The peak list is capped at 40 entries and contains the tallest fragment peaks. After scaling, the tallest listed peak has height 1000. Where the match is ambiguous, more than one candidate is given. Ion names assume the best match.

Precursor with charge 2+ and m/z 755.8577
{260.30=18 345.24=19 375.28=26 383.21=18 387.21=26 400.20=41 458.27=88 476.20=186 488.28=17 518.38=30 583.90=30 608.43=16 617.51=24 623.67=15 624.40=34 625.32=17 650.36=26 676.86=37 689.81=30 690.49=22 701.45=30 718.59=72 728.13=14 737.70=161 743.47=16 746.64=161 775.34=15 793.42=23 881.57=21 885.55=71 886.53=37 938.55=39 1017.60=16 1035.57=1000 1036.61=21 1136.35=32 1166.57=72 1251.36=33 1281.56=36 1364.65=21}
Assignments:
1035.57  y9
476.20  b5
746.64  precursor-H2O++
458.27  b5-H2O
1166.57  y10
718.59  y6
938.55  y8
676.86  y12++
1281.56  y11
1251.36  b12
1136.35  b11
583.90  y10++
701.45  y6-NH3
518.38  y9++
375.28  y3
617.51  y5
793.42  b8
881.57  y7
1364.65  b13
1036.61  y9 iso1
345.24  b4
260.30  y2
488.28  y4
1017.60  y9-H2O
775.34  b8-H2O
ID: ASADMPGYTEIDLK (prob. 99%)
Modifications: none
Molecular formula: C65H103N15O24S
Calculated mass: 1509.7021 Da
Share of listed intensity explained: 79%
Backbone bonds with an ion: 12 of 13
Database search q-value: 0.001
Neutral mass: 1509.701 Da
Order not fixed by the main ion series: A1-S2

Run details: Sample species: Bacteroides thetaiotaomicron. Sample conditions: strain: 3731. Digestion was done with trypsin. Spectra were acquired on LTQ Orbitrap Classic. Fragment masses are of low resolution, good to about 0.5 m/z.